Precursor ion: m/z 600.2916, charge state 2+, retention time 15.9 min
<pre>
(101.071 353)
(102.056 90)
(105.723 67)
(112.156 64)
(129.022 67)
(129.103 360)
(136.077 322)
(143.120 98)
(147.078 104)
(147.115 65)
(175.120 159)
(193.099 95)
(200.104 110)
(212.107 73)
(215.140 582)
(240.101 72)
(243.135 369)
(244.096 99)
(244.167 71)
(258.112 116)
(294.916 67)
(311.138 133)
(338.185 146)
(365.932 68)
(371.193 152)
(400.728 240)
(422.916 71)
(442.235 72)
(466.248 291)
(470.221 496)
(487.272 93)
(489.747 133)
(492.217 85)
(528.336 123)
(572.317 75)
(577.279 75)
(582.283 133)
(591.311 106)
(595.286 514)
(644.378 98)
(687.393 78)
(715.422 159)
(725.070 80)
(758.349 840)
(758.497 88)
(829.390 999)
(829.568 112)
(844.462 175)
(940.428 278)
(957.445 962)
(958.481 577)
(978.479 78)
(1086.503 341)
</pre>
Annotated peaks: 101.071 Q immonium, 102.056 E immonium, 136.077 Y immonium, 175.120 y1, 200.104 internal-QA, 215.140 a2, 240.101 internal-EQ-H2O, 243.135 b2, 258.112 internal-EQ, 338.185 y2, 371.193 b3, 442.235 b4, 466.248 y3, 470.221 y7-H2O++, 577.279 y4-H2O, 595.286 y4, 758.349 y5, 829.390 y6, 940.428 y7-NH3, 957.445 y7, 1086.503 y8
Suggested sequence: IEQAYEQYR
P(correct): 0.99
Modified residues: none
Formula: C53H78N14O18
Precursor mass error: +5.7 ppm
Share of listed intensity explained: 65%
Bonds covered: 8 of 8
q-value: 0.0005
Source protein: Glycine--tRNA ligase beta subunit (glyS, A0A1M6A5V4)
Precursor neutral mass: 1198.569 Da
Order not shown by the fragments: none

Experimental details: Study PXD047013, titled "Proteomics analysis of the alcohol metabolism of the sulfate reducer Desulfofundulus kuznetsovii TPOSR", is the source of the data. Species: Desulfofundulus sp. TPOSR. The sample: strain: TPOSR (DSM 110707); genome: GCF_011393055.1; material: cells; treatment: methanol (20 mM) as electron donor; time: mid-exponential phase. The protease used was trypsin. Spectra were recorded on Orbitrap Exploris 480 using HCD fragmentation.